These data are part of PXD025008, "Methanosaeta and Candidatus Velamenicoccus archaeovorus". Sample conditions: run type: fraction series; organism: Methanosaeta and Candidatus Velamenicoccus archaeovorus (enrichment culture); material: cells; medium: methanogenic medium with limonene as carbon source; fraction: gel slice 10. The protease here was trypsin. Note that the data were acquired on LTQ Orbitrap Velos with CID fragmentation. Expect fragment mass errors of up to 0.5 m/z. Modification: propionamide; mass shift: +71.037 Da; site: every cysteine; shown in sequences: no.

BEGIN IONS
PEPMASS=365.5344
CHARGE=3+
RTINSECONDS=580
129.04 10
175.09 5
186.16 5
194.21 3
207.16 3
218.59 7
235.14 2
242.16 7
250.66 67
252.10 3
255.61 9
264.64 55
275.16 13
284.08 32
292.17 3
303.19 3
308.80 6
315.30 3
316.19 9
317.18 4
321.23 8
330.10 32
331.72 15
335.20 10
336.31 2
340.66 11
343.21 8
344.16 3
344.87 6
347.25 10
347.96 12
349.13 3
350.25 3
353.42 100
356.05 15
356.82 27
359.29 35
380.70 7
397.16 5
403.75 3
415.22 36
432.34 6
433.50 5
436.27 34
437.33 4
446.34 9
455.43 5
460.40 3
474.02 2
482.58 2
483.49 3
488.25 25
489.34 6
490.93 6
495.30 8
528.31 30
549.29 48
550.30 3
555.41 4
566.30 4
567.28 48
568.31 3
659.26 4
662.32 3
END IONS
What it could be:
1. GKGTAIMTTSK, probability 99%
Formula: C45H83N13O16S; Intensity explained: 44%; Cleavages seen: 5 of 10; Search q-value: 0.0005
Assignments:
335.20  y3
436.27  y4
567.28  y5
284.08  y5++
340.66  y6++
186.16  b2
415.22  b5
528.31  b6
264.64  b6++
659.26  b7
330.10  b7++
380.70  b8++
129.04  y1-H2O
275.16  y5-H2O++
331.72  y6-H2O++
446.34  y9-H2O++
255.61  b6-H2O++
321.23  b7-H2O++
316.19  a4
437.33  y4 M+1
568.31  y5 M+1